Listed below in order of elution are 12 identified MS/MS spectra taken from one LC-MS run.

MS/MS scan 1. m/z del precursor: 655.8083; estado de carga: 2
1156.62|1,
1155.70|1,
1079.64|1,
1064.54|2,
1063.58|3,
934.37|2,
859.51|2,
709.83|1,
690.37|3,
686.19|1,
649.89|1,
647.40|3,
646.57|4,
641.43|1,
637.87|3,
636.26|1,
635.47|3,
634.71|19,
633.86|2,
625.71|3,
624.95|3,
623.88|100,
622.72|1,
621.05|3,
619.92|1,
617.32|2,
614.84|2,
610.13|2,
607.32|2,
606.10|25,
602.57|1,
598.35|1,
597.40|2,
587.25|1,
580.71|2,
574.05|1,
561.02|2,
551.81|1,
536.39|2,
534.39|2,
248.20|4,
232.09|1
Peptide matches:
#1 (tmt)-M(ox)EDEVTEGR (good)
Mods: a TMT 6/10/11-plex tag on the N-terminus and oxidation on M1; Chemical formula: C49[13C]4H88N13[15N]O22S; Precursor error: -0.2 ppm; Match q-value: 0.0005; Residues the ladder does not order: M1-D3, E4-R9
Explained peaks: precursor-H2O++ at 646.57, b3 at 621.05, y6 at 690.37

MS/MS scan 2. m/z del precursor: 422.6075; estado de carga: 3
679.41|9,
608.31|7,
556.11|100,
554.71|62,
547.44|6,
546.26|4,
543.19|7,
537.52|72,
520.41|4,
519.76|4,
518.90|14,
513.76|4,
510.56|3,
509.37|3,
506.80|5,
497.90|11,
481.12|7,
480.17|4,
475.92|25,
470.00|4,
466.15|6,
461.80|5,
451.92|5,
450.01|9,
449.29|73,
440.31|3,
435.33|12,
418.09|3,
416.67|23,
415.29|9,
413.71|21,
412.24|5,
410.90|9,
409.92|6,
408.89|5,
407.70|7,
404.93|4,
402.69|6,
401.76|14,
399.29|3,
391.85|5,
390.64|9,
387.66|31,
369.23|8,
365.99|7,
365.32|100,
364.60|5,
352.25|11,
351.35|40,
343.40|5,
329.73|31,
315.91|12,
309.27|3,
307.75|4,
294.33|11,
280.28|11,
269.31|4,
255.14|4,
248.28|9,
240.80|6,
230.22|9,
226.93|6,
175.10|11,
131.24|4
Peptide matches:
#1 (tmt)-K(tmt)AAPAPPR (firm)
Mods: a TMT 6/10/11-plex tag on the N-terminus and a TMT 6/10/11-plex tag on K1; Chemical formula: C52[13C]8H102N14[15N]2O13; Precursor error: -1.2 ppm; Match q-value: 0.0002; Residues the ladder does not order: none
Explained peaks: b3++ at 365.32, b5++ at 449.29, y5 or b7-H2O++ at 537.52, y3-H2O at 351.35, b2++ at 329.73, precursor-H2O+++ at 416.67, b4++ at 413.71, y1 at 175.10, b1++ at 294.33, y3-H2O M+1 at 352.25, b6++ at 497.90, y7 at 679.41, y3 at 369.23, y6 at 608.31, y5++ at 269.31, y4 at 440.31

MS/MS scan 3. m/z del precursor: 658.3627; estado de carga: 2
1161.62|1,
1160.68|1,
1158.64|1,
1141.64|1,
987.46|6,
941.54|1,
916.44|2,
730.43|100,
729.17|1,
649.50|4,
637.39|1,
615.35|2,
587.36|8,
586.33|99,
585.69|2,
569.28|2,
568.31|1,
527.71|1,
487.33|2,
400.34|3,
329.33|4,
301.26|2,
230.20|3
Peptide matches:
#1 (tmt)-VASQDPNLSR (firm)
Mods: a TMT 6/10/11-plex tag on the N-terminus; Chemical formula: C52[13C]4H95N16[15N]O19; Precursor error: +1.0 ppm; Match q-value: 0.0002; Residues the ladder does not order: P6-N7, L8-S9
Explained peaks: b5 at 730.43, y5 at 586.33, y9 at 987.46, b1 at 329.33, precursor-H2O++ at 649.50, b2 at 400.34, y8 at 916.44, y5-NH3 at 569.28, b4 at 615.35, a1 at 301.26, b3 at 487.33, b7 at 941.54, y5-H2O at 568.31, b9 at 1141.64

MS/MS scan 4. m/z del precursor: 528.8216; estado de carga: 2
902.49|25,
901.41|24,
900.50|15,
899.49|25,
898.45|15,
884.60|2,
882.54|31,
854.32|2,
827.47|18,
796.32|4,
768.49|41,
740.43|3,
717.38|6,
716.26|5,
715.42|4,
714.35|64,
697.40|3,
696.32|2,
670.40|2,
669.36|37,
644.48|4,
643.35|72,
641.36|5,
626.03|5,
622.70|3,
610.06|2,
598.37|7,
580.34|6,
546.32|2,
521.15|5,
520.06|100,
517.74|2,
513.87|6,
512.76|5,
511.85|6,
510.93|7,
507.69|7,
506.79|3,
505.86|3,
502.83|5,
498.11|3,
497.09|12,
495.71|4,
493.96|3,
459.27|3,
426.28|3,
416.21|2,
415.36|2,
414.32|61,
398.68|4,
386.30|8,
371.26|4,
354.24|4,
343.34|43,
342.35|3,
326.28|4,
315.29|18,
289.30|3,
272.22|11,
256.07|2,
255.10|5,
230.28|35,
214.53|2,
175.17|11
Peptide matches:
#1 (tmt)-LAPSAVNR (firm)
Mods: a TMT 6/10/11-plex tag on the N-terminus; Chemical formula: C43[13C]4H82N13[15N]O13; Precursor error: -0.4 ppm; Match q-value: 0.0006; Residues the ladder does not order: none
Explained peaks: precursor-H2O++ at 520.06, y6 at 643.35, y7 at 714.35, b2 at 414.32, b1 at 343.34, b6 at 768.49, b5 at 669.36, y4++ at 230.28, b7 at 882.54, a1 at 315.29, y1 at 175.17, y2-NH3 at 272.22, a2 at 386.30, b4 at 598.37, b4-H2O at 580.34, y7 M+1 at 715.42, y6 M+1 at 644.48, y3-NH3 at 371.26, y2 at 289.30, y4 at 459.27, y7-NH3 at 697.40, b5 M+1 at 670.40, y5 at 546.32, b2 M+1 at 415.36, y7-H2O at 696.32

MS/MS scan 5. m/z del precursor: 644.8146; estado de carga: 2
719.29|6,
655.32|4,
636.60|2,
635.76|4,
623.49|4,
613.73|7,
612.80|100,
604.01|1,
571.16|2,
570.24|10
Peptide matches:
#1 (tmt)-M(ox)LNDYMTR (good)
Mods: a TMT 6/10/11-plex tag on the N-terminus and oxidation on M1; Chemical formula: C51[13C]4H90N13[15N]O17S2; Precursor error: -0.6 ppm; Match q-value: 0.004; Residues the ladder does not order: M1-D4, Y5-R8
Explained peaks: y4 at 570.24, b4 at 719.29, precursor-H2O++ at 635.76, y4 M+1 at 571.16

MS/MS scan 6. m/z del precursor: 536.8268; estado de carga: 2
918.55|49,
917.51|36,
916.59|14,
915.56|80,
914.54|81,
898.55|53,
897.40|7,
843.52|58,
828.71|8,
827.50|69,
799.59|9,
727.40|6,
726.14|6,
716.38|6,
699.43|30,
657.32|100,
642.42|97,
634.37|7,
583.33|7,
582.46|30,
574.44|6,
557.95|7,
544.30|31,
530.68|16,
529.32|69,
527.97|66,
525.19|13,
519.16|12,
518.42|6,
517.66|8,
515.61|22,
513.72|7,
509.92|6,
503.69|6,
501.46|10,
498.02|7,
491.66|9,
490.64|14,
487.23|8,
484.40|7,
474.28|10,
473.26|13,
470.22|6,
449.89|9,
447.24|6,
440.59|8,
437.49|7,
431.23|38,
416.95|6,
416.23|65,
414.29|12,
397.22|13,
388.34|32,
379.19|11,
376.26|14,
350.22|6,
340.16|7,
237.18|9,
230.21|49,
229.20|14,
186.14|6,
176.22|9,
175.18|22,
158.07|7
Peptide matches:
#1 (tmt)-WLLGQAR (firm)
Mods: a TMT 6/10/11-plex tag on the N-terminus; Chemical formula: C47[13C]4H82N13[15N]O11; Precursor error: -0.1 ppm; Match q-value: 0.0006; Residues the ladder does not order: none
Explained peaks: y6 at 657.32, b3 at 642.42, b2 at 529.32, b5 at 827.50, precursor-H2O++ at 527.97, b1 at 416.23, b6 at 898.55, y4 at 431.23, a1 at 388.34, y5 at 544.30, b4 at 699.43, y1 at 175.18, y2-NH3 at 229.20, a2 at 501.46, y1-NH3 at 158.07

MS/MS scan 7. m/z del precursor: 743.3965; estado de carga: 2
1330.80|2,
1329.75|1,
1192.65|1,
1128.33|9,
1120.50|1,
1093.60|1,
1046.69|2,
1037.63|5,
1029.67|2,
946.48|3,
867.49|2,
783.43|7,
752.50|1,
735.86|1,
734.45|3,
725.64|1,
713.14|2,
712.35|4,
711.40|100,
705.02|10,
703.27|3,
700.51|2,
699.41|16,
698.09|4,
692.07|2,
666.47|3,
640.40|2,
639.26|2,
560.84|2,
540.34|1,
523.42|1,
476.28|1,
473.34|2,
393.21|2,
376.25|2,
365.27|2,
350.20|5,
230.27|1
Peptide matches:
#1 (tmt)-YM(ox)YPYFK(tmt) (good)
Mods: a TMT 6/10/11-plex tag on the N-terminus, oxidation on M2 and a TMT 6/10/11-plex tag on K7; Chemical formula: C68[13C]8H106N10[15N]2O16S; Precursor error: +0.3 ppm; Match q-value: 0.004; Residues the ladder does not order: P4-F6
Explained peaks: y4 at 783.43, precursor-H2O++ at 734.45, b3 at 703.27, y5 at 946.48, b1 at 393.21, y1 at 376.25

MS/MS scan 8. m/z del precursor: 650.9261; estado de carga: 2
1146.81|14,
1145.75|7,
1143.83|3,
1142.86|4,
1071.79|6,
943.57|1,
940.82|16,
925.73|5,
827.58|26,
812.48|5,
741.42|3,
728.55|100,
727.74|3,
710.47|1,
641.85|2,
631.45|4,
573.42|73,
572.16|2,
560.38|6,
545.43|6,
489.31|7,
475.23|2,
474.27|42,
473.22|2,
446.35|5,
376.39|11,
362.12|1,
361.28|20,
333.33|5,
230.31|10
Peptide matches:
#1 (tmt)-MIVPAALK(tmt) (firm)
Mods: a TMT 6/10/11-plex tag on the N-terminus and a TMT 6/10/11-plex tag on K8; Chemical formula: C55[13C]8H111N11[15N]2O13S; Precursor error: +1.7 ppm; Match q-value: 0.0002; Residues the ladder does not order: none
Explained peaks: y5 at 728.55, b3 at 573.42, b2 at 474.27, y6 at 827.58, b1 at 361.28, y7 at 940.82, y1 at 376.39, y2 at 489.31, y3 at 560.38, a3 at 545.43, b6 at 812.48, a2 at 446.35, b7 at 925.73, a1 at 333.33, y4 at 631.45, b5 at 741.42, precursor-H2O++ at 641.85, b2 M+1 at 475.23, y5-H2O at 710.47, b1 M+1 at 362.12

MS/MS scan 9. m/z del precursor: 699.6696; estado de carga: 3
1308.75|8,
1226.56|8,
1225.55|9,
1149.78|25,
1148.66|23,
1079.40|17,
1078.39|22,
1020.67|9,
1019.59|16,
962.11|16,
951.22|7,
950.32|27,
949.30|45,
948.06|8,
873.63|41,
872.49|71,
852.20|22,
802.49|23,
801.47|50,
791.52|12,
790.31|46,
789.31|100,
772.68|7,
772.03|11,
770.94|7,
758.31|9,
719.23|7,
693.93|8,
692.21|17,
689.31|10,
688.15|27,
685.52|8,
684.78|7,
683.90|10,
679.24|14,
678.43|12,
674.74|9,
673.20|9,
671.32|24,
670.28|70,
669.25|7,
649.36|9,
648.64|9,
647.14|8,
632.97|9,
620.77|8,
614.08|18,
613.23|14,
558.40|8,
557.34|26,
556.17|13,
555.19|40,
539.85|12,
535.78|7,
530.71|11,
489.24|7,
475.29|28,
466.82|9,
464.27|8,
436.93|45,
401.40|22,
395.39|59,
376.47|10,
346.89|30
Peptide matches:
#1 (tmt)-DVILMAFEC(cam)PHC(cam)GYR (firm)
Mods: a TMT 6/10/11-plex tag on the N-terminus, carbamidomethylation on C9 and carbamidomethylation on C12; Chemical formula: C89[13C]4H142N23[15N]O25S3; Precursor error: +1.2 ppm; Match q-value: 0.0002; Residues the ladder does not order: D1-I3, G13-Y14
Explained peaks: y6 at 789.31, b6 at 872.49, b4 at 670.28, y6++ or y3 at 395.39, b5 at 801.47, y6 M+1 at 790.31, b6++ at 436.93, y7 at 949.30, b6 M+1 at 873.63, y4 at 555.19, y5++ at 346.89, y7++ at 475.29, y7 M+1 at 950.32, b3 at 557.34, b4 M+1 at 671.32, b5 M+1 at 802.49, b8 at 1148.66, b5++ at 401.40, y8 at 1078.39, b12++ at 852.20, y5 at 692.21, y8 M+1 at 1079.40, b14++ at 962.11, b7 at 1019.59, y9++ at 613.23, y4 M+1 at 556.17, y8++ at 539.85, y8-H2O++ at 530.71, b11++ at 772.03, y10++ at 648.64, y9 at 1225.55, b7 M+1 at 1020.67, precursor-H2O+++ at 693.93, y9 M+1 at 1226.56, b9 at 1308.75, b3 M+1 at 558.40, y12++ at 770.94

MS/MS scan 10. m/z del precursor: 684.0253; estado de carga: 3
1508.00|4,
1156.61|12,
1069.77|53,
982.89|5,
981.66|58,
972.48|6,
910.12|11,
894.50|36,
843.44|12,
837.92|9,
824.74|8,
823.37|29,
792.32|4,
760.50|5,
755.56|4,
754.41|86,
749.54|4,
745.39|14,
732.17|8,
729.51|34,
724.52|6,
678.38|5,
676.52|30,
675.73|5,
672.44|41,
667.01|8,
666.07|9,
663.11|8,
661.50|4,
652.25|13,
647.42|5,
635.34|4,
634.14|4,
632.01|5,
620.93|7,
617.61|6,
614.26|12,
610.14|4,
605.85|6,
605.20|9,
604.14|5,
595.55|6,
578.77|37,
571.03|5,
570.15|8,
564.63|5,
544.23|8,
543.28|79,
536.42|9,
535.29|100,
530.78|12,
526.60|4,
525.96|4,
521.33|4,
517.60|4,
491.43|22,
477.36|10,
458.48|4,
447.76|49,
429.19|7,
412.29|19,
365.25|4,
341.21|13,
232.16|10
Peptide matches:
#1 (tmt)-IDAFFASPENWPLTGR (firm)
Mods: a TMT 6/10/11-plex tag on the N-terminus; Chemical formula: C93[13C]4H141N22[15N]O26; Precursor error: +0.9 ppm; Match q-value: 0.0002; Residues the ladder does not order: I1-D2, A3-F4, P12-T14, G15-R16
Explained peaks: y9++ at 535.29, b11++ at 754.41, y5 at 543.28, b7 at 981.66, y9 at 1069.77, b6++ at 447.76, y10++ at 578.77, b6 at 894.50, y6 at 729.51, b4 at 676.52, b5 at 823.37, b7++ at 491.43, b5++ at 412.29, b11-H2O++ at 745.39, b10-H2O++ at 652.25, y7 at 843.44, y11++ at 614.26, b8-H2O++ at 530.78, y10 at 1156.61, b14++ at 910.12, y2 at 232.16, y5 M+1 at 544.23, y4-NH3 at 429.19, b9-H2O++ at 595.55, y8 at 972.48, y6++ at 365.25, b2 at 458.48, b11 at 1508.00, b10++ at 661.50

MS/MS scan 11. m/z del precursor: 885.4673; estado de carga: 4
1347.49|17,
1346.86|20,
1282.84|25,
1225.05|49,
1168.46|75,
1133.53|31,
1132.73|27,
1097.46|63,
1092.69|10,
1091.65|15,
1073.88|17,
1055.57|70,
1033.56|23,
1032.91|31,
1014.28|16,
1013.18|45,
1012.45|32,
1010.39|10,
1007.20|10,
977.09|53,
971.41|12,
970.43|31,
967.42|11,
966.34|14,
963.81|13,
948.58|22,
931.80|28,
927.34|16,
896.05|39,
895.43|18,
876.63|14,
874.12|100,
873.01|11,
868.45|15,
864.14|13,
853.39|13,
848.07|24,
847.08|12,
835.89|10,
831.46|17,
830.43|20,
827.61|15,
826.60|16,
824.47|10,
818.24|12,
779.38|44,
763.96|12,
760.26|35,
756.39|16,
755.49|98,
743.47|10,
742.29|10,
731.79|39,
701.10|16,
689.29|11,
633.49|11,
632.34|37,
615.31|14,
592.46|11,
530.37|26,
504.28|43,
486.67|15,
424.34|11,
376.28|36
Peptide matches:
#1 (tmt)-ELAAQFEQLQQHLGELQAALDESQQQK(tmt) (firm)
Mods: a TMT 6/10/11-plex tag on the N-terminus and a TMT 6/10/11-plex tag on K27; Chemical formula: C148[13C]8H250N40[15N]2O51; Precursor error: -1.9 ppm; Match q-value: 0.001; Residues the ladder does not order: E1-Q5, F6-Q11, H12-L16, D21-E22
Explained peaks: b19++ at 1168.46, b17++ at 1097.46, b20++ at 1225.05, y2 at 504.28, y3 at 632.34, y1 at 376.28, y4 at 760.26, y16++ at 1012.45, b16++ at 1032.91, b18++ at 1132.73, y5-NH3 at 830.43, b22++ or y10 at 1346.86, y7 at 1091.65, y3-NH3 at 615.31, y3 M+1 at 633.49, y5++ at 424.34, y7 M+1 at 1092.69, b5 at 742.29

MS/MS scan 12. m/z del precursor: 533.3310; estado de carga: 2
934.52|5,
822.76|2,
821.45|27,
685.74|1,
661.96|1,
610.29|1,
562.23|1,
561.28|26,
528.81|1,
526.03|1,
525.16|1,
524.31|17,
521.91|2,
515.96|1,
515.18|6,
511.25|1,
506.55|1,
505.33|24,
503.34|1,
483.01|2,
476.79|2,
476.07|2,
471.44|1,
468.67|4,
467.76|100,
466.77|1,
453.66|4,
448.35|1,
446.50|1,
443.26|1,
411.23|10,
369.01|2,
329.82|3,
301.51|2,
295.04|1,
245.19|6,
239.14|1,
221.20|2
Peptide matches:
#1 (tmt)-AFIPYLL (firm)
Mods: a TMT 6/10/11-plex tag on the N-terminus; Chemical formula: C52[13C]4H85N8[15N]O11; Precursor error: +0.1 ppm; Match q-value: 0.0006; Residues the ladder does not order: A1-I3, P4-Y5
Explained peaks: b5 at 821.45, b3 at 561.28, y4 at 505.33, precursor-H2O++ at 524.31, y2 at 245.19, b6 at 934.52, b3 M+1 at 562.23

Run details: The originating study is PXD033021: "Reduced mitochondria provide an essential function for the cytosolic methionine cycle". Organism: Paratrimastix pyriformis. Experimental condition: material: cells; tmt channels: differential centrifugation subcellular fractions (LOPIT). Enzyme used for proteolysis: trypsin. Spectra from Orbitrap Fusion, fragmentation method CID. MS2 resolution: low (0.5 m/z tolerance).